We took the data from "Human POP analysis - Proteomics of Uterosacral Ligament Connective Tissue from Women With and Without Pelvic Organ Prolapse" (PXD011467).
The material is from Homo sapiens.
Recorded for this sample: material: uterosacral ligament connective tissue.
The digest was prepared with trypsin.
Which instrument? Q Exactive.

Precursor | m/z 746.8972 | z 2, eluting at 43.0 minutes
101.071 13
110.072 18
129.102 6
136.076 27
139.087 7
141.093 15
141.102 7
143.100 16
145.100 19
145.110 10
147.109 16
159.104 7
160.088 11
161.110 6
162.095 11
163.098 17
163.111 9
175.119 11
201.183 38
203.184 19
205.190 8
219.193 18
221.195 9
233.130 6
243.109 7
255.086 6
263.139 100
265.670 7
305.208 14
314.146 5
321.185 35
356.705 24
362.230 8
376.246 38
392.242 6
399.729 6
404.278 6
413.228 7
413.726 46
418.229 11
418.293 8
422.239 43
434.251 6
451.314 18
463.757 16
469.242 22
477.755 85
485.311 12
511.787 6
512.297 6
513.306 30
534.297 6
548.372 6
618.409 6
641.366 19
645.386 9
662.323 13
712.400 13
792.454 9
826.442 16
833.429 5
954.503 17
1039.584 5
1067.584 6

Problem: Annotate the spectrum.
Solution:
263.139 y2 +PF
376.246 b1 +[iTRAQ8plex]-A
513.306 b2 +H
641.366 b3 +Q
712.400 b4 +A
826.442 b5 +N
413.726 b5(2+)
954.503 b6 +Q
477.755 b6(2+)
1067.584 b7 +L
534.297 b7(2+)
469.242 b6-NH3(2+)
485.311 a2
1039.584 a7
243.109 int(NQ)
314.146 int(QAN)
101.071 imm(Q)
110.072 imm(H)
136.076 imm(Y)

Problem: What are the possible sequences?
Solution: [iTRAQ8plex]-AHQANQLYPF (high)

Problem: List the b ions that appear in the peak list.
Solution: b1, b2, b3, b4, b5, b6 and b7.

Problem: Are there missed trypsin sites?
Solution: Count: 0.